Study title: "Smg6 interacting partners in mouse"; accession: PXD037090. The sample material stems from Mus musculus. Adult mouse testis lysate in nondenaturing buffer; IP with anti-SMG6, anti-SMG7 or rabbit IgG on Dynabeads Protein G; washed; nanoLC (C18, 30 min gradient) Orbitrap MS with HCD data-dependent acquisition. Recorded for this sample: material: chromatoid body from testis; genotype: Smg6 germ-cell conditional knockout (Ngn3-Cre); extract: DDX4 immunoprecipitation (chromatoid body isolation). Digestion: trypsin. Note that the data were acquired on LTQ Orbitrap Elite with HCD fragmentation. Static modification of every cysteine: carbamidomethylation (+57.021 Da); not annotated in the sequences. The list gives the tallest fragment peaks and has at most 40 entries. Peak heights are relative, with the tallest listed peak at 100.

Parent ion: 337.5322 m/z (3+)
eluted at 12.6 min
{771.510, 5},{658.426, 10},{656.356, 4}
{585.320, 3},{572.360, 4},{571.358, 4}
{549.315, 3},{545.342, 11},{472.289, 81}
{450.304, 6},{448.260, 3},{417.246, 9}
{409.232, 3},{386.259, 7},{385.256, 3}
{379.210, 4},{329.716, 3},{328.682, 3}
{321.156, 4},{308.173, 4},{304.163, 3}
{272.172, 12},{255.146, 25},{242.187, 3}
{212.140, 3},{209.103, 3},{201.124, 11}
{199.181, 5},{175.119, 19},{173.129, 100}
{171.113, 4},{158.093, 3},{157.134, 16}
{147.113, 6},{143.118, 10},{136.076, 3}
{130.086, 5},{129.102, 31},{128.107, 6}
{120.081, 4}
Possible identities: {"AIGLAHVAMK": 0.90}
Modifications: none | Elemental formula: C45H79N13O11S | Calculated monoisotopic mass: 1009.5743 Da | Error: +0.5 ppm | Bonds covered: 4 of 9 | Source protein: Tetratricopeptide repeat protein 27 (Ttc27, Q8CD92)
Annotated peaks: 147.113: y1 | 448.260: y4 | 585.320: y5 | 656.356: y6 | 328.682: y6 2+ | 129.102: y1-H2O | 130.086: y1-NH3 | 157.134: a2